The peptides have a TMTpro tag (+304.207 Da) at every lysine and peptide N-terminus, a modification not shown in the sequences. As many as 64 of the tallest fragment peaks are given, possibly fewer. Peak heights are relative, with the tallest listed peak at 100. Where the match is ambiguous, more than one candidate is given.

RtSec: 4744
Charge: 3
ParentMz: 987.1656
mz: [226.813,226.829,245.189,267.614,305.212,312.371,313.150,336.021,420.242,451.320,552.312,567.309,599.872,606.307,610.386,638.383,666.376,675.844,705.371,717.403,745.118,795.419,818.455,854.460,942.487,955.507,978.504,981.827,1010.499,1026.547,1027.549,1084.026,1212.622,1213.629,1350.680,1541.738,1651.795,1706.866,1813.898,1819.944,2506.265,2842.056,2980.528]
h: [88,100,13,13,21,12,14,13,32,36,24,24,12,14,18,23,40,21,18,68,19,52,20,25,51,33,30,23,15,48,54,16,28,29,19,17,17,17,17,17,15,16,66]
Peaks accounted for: {"717.403": "y_6", "854.460": "y_7", "955.507": "y_8", "1026.547": "y_9", "1212.622": "y_10", "420.242": "b_1", "567.309": "b_2", "666.376": "b_3", "795.419": "b_4", "942.487": "b_5", "1350.680": "b_9-NH3", "638.383": "a_3", "313.150": "internal-PSQ", "305.212": "tag ion", "1027.549": "y_9 13C", "1213.629": "y_10 13C"}
Candidate: DFVEFPSQINEHWATHPQVFAR [high, 90%]
PTMs: only the fixed ones | Elemental formula: C131[13C]7H196N34[15N]2O37 | Calculated monoisotopic mass: 2958.4738 Da | Matched intensity: 45% | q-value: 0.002 | Stretches of unproven order: P6-H12, P17-R22

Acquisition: Digestion protease: trypsin. Which instrument? Orbitrap Fusion Lumos.